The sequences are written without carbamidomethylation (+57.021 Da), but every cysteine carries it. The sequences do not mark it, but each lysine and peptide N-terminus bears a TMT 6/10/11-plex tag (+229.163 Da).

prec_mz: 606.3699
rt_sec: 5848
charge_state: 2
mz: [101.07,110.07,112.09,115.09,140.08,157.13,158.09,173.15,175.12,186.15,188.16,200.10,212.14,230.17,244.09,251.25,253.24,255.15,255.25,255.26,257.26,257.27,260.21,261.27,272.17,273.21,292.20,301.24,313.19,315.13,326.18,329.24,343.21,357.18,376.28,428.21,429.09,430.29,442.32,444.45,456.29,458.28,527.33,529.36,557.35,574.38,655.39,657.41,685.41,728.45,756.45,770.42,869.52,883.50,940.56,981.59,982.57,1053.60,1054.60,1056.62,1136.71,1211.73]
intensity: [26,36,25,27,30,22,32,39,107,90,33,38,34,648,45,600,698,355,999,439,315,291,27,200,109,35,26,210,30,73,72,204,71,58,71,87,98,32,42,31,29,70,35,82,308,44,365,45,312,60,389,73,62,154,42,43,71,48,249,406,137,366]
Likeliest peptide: VLDQALAPR
P(correct): 99%
Other candidates: n/a
Modified residues: only the fixed ones | Chemical formula: C51[13C]4H95N14[15N]O15 | Calculated mass: 1210.7237 Da | Intensity explained: 45% | Bond coverage: 8 of 8 | Source protein: Valine--tRNA ligase (A0A3Q2DI65) | Precursor neutral mass: 1210.725 Da | Residues whose order the peaks leave open: none
Ions assigned:
mz,ion
175.12,y1
272.17,y2
343.21,y3
456.29,y4
527.33,y5
655.39,y6
770.42,y7
883.50,y8
329.24,b1
442.32,b2
557.35,b3
685.41,b4
756.45,b5
869.52,b6
158.09,y1-17
255.15,y2-17
326.18,y3-17
301.24,a1
529.36,a3
657.41,a4
728.45,a5
1211.73,precursor
313.19,int(QAL)
315.13,int(DQA)
357.18,int(LDQ)
428.21,int(LDQA)
101.07,imm(Q)
112.09,imm(R-17)
230.17,intact tag

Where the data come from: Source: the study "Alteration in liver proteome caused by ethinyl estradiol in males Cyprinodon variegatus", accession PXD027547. In terms of species, the sample is from Cyprinodon variegatus. Sample details: run type: fraction series; material: liver; sex: male; TMT mix: 5 ethinyl estradiol 100 ng/L pools and 5 solvent control (DMSO) pools; time: 7 days exposure. The protein sample was treated with trypsin for digestion. The measurements were made on LTQ Orbitrap Elite.